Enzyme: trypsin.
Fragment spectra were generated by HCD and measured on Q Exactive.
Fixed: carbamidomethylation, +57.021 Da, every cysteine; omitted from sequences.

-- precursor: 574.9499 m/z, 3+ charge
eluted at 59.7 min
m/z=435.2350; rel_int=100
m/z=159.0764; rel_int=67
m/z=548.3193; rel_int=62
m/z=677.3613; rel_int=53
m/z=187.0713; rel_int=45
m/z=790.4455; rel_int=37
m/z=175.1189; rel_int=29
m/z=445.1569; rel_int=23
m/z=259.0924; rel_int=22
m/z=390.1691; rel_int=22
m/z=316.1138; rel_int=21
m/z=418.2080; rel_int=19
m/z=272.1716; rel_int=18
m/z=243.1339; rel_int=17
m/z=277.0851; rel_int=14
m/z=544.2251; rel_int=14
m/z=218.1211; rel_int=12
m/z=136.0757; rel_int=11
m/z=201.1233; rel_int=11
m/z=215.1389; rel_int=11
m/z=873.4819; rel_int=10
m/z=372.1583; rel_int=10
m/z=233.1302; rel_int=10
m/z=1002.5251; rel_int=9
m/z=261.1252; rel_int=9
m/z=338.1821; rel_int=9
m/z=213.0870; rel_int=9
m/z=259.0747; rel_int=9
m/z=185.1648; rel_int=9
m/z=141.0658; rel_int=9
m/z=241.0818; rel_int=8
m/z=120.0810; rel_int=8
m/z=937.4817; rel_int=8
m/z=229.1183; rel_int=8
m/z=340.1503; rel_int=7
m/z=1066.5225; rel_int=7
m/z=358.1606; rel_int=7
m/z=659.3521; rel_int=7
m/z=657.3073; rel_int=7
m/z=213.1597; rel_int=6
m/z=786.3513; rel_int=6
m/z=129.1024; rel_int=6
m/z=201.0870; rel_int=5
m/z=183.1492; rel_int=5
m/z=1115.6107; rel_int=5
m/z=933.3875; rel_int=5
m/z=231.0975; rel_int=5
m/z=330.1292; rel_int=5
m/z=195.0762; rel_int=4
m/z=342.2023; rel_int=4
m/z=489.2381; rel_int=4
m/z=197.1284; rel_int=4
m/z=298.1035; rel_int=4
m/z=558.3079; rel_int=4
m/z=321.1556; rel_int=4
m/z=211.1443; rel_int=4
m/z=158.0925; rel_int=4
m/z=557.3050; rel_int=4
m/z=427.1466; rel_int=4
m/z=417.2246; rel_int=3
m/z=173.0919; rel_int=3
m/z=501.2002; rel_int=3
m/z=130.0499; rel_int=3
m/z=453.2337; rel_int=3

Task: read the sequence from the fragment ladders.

The precursor m/z of 574.9499 at charge 3+ translates to a neutral mass of 1721.828 Da.

y series, read from the C-terminus, beginning at water plus a proton (19.018):
y1 175.1189: +156.1011 = R
y2 338.1821: +163.0632 = Y
y3 435.2350: +97.0529 = P
y4 548.3193: +113.0843 = L/I
y5 677.3613: +129.0420 = E
y6 790.4455: +113.0842 = L/I
y7 937.4817: +147.0362 = M(+15.99)
y8 1066.5225: +129.0408 = tentatively E
Last y -> MH+ (whole peptide): 656.31 = a gap of unknown composition

b ions, from the N-terminus, starting at a proton (1.007):
b? 187.0713: +186.0640 = a gap, perhaps W, or A + D, or E + G
b? 316.1138: +129.0425 = E
b? 445.1569: +129.0431 = E
b? 544.2251: +99.0682 = V
b? 657.3073: +113.0822 = L/I
b? 786.3513: +129.0440 = tentatively E
b? 933.3875: +147.0362 = M(+15.99)

The steps fix <gap 186.0640>EEVL<gap 129.0440>M(+15.99)LELPYR, where a mass stands for residues that they leave open. Each L may be isoleucine.

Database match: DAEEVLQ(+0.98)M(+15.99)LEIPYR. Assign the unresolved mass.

- DA: calculated 186.064, observed 186.0640
- Q(+0.98): calculated 129.043, observed 129.0440
Total: 1721.818 Da calculated, 1721.828 Da from the precursor.

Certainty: 99%
Explained peaks: y3 at 435.2350; a2 at 159.0764; y4 at 548.3193; y5 at 677.3613; b2 at 187.0713; y6 at 790.4455; y1 at 175.1189; b4 at 445.1569; int. EE at 259.0924; int. LQ(+0.98)M(+15.99) at 390.1691; b3 at 316.1138; y3-NH3 at 418.2080; int. LQ(+0.98) at 243.1339; int. Q(+0.98)M(+15.99) at 277.0851; b5 at 544.2251; y3²⁺ at 218.1211; Y immonium at 136.0757; int. EV-CO at 201.1233; int. LQ(+0.98)-CO at 215.1389; y7-CH4SO at 873.4819; int. M(+15.99)L-CO at 233.1302; y8-CH4SO at 1002.5251; int. M(+15.99)L at 261.1252; y2 at 338.1821; int. VL-CO at 185.1648; int. EE-H2O at 241.0818; y7 at 937.4817; int. EV at 229.1183; int. EEV-H2O at 340.1503; y8 at 1066.5225; int. EEV at 358.1606; y5-H2O at 659.3521; b6 at 657.3073; int. VL at 213.1597; b7 at 786.3513; int. AE at 201.0870; int. IP-CO at 183.1492; y9-CH4SO at 1115.6107; b8 at 933.3875; int. EE-CO at 231.0975; int. AEE at 330.1292; int. EVL at 342.2023; int. VLQ(+0.98)M(+15.99) at 489.2381; b3-H2O at 298.1035; y2-NH3 at 321.1556; int. IP at 211.1443; y1-NH3 at 158.0925; b4-H2O at 427.1466; y3-H2O at 417.2246; int. AE-CO at 173.0919